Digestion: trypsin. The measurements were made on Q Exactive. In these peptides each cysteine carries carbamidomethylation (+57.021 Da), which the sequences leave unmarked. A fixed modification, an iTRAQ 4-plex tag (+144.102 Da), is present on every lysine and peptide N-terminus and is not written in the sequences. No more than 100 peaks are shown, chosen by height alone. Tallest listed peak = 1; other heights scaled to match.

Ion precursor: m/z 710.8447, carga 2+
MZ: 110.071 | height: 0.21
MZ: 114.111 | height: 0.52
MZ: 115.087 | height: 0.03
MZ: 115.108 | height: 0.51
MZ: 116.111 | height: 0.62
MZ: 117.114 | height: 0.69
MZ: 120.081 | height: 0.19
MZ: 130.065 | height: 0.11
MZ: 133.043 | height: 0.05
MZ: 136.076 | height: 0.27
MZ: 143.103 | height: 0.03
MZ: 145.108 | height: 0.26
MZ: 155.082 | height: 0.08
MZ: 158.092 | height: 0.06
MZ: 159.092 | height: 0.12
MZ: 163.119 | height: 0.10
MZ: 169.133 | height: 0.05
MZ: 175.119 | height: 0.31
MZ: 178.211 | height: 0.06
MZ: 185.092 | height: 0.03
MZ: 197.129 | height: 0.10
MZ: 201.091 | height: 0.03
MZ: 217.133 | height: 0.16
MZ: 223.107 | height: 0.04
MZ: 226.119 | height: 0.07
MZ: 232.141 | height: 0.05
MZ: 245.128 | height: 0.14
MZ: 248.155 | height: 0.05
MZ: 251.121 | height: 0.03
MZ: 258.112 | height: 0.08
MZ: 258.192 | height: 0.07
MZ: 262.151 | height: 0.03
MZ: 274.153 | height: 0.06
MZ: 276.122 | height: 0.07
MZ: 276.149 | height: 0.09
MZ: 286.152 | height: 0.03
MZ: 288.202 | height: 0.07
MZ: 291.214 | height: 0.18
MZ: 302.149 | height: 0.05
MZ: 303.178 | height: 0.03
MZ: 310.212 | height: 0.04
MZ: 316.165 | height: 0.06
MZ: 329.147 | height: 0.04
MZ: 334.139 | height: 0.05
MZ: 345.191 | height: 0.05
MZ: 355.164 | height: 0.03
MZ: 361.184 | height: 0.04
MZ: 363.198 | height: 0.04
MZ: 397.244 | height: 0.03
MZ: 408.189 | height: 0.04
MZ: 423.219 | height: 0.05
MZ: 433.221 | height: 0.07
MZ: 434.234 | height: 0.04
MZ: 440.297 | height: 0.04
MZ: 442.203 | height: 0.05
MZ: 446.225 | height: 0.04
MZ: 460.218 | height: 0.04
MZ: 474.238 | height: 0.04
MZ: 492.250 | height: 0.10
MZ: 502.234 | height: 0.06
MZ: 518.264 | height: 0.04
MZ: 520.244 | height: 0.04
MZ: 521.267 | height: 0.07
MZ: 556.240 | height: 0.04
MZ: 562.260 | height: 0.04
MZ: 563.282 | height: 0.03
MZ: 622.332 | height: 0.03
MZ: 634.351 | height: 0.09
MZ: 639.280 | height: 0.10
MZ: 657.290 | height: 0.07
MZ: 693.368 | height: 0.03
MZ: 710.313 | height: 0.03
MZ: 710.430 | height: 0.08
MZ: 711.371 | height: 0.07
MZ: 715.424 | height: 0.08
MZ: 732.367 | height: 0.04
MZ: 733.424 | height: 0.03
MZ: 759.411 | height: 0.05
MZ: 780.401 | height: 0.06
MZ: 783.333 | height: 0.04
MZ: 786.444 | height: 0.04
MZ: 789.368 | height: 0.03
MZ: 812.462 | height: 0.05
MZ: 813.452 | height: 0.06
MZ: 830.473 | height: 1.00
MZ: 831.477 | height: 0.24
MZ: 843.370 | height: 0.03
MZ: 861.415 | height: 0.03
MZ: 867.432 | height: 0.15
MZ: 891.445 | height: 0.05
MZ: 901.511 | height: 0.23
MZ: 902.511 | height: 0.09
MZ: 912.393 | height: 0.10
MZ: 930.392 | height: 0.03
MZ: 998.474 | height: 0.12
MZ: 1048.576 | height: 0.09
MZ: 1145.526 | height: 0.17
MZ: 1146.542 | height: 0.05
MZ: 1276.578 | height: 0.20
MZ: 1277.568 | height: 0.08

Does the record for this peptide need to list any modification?
Modifications to report: none.

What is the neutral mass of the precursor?
1419.675 Da [(m/z − 1.00728) × 2].

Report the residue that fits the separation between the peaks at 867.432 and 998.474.
A gap of 131.042 fits methionine (M), residue mass 131.040.

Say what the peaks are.
- 175.119: y1 +R
- 303.178: y2 +Q
- 622.332: y5 +TAF
- 693.368: y6 +A
- 780.401: y7 +S
- 867.432: y8 +S
- 998.474: y9 +M
- 276.149: b1 +M
- 423.219: b2 +F
- 158.092: y1-NH3
- 286.152: y2-NH3
- 433.221: y3-NH3
- 248.155: a1
- 120.081: imm F
- 145.108: tag ion
- 114.111: reporter ion
- 115.108: reporter ion
- 116.111: reporter ion
- 117.114: reporter ion

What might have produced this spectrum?
MFMSSATAFQR
Match confidence: secure

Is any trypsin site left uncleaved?
None present.

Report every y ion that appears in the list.
y1, y2, y5, y6, y7, y8 and y9.

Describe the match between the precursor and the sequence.
The theoretical m/z is 710.8453, which gives an error of -0.9 ppm.